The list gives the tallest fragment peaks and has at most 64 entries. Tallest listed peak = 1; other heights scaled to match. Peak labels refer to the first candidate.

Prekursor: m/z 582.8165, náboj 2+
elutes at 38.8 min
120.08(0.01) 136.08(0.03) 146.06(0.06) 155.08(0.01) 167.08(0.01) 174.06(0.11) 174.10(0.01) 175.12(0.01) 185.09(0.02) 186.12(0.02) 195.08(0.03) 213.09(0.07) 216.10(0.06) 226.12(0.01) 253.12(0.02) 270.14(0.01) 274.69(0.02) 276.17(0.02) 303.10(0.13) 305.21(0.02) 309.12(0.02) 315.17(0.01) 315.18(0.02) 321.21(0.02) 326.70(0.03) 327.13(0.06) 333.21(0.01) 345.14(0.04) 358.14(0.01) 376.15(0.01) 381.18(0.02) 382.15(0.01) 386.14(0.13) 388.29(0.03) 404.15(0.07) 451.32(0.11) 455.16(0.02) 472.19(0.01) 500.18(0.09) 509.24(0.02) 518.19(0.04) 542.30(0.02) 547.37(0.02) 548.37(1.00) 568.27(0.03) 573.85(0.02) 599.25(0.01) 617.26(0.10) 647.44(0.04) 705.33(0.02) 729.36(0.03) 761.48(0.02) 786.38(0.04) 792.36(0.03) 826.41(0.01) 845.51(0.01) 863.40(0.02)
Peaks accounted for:
y1 +K[TMTpro]	451.32
y2 +P	548.37
y3 +V	647.44
y4 +N	761.48
b1 +[Acetyl]-M	174.06
b2 +E	303.10
b3 +T	404.15
b4 +N	518.19
b5 +V	617.26
y5-NH3	845.51
b3-H2O	386.14
b4-H2O	500.18
b5-H2O	599.25
a1	146.06
a3	376.15
internal TN	216.10
internal TNV	315.17
internal ETN-H2O	327.13
internal ETN	345.14
intact tag	305.21
Assignment: [Acetyl]-METNVPK[TMTpro]
Probability: 99%
Molecular formula: C44[13C]7H86N10[15N]2O16S | Calculated monoisotopic mass: 1163.6181 Da | Share of listed intensity explained: 73% | Backbone bonds with an ion: 6 of 6 | Protein's organism: Mus musculus | Precursor neutral mass: 1163.618 Da

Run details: The sample material stems from Mus musculus. Experimental condition: extract: streptavidin-enriched biotinylated proteins; fraction: fraction 2. The protease here was trypsin. The peptide ions were fragmented by HCD.